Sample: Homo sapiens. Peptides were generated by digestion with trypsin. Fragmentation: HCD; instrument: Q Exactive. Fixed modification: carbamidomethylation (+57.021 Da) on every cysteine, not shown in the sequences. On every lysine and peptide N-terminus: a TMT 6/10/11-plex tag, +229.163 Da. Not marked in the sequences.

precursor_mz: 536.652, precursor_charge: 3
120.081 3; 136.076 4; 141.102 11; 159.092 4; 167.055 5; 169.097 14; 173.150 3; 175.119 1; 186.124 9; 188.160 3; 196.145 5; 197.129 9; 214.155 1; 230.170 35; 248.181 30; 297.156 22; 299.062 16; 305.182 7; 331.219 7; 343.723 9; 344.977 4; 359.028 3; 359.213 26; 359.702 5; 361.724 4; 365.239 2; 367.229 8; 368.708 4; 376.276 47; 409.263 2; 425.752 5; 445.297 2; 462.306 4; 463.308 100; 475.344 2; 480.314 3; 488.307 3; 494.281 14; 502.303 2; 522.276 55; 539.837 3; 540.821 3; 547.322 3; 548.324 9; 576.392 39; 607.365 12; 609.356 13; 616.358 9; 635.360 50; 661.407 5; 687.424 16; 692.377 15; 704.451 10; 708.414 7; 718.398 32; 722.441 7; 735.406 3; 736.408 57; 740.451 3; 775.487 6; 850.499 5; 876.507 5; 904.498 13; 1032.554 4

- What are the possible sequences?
  EYITPAQISK (confidence 0.99)

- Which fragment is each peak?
  * 376.276 = y1 +K
* 463.308 = y2 +S
* 576.392 = y3 +I
* 704.451 = y4 +Q
* 775.487 = y5 +A
* 359.213 = b1 +E
* 522.276 = b2 +Y
* 635.360 = b3 +I
* 736.408 = b4 +T
* 904.498 = b6 +PA
* 1032.554 = b7 +Q
* 445.297 = y2-H2O
* 687.424 = y4-NH3
* 343.723 = y4-H2O++
* 718.398 = b4-H2O
* 331.219 = a1
* 494.281 = a2
* 607.365 = a3
* 708.414 = a4
* 876.507 = a6
* 141.102 = PA-CO internal
* 169.097 = PA internal
* 297.156 = PAQ internal
* 136.076 = imm. Y
* 230.170 = whole tag

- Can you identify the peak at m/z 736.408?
  At m/z 736.408: b4, corresponding to the first 4 residues (EYIT), charge 1+.

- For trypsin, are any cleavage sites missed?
  Count: 0.

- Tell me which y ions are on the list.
  y1, y2, y3, y4 and y5.

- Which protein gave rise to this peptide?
  E3 UFM1-protein ligase 1 (UFL1, O94874), residues 55 to 64.